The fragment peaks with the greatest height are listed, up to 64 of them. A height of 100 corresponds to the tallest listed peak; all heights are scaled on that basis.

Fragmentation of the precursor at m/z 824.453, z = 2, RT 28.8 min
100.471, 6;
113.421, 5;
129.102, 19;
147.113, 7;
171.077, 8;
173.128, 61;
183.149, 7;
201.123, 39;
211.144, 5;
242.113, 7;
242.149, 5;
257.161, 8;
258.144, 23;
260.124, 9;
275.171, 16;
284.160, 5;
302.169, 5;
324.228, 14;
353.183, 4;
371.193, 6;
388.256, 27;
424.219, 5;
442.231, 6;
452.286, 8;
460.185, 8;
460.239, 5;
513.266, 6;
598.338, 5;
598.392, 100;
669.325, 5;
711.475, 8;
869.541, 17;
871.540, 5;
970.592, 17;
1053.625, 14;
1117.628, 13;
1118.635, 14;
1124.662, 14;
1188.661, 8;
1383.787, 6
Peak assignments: 598.392 [y5], 173.128 [a2], 201.123 [b2], 388.256 [y3], 258.144 [y2-NH3], 129.102 [y1-H2O], 869.541 [y8], 970.592 [y9], 275.171 [y2], 1053.625 [y10-CH4SO], 1118.635 [y10 13C], 1124.662 [y11-CH4SO], 324.228 [LPI internal], 1117.628 [y10], 260.124 [TSA internal], 711.475 [y6], 1188.661 [y11], 452.286 [PIIQ internal], 257.161 [y2-H2O], 242.113 [TSA-H2O internal], 147.113 [y1], 183.149 [LP-CO internal], 442.231 [b5-H2O], 1383.787 [y14-CH4SO], 513.266 [b6-H2O], 371.193 [b4-H2O], 284.160 [b3-H2O], 211.144 [LP internal], 302.169 [b3], 242.149 [IQ internal], 460.239 [b5]
Proposed sequence: TVTSAAM[Oxidation]TSALPIIQK - 0.99
Monoisotopic mass: 1646.8913 Da | Explained intensity: 91% | Bond coverage: 11 of 15 | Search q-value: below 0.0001 | From protein: Perilipin-2 (Plin2, P43883) | Taxon: Mus musculus | Precursor neutral mass: 1646.891 Da | Order taken from the database: T1-V2, S4-A5, S9-A10, P12-I13

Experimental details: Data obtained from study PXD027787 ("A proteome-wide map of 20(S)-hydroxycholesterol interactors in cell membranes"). Source organism: Mus musculus. Proteolysis: trypsin. The spectra were recorded with HCD fragmentation.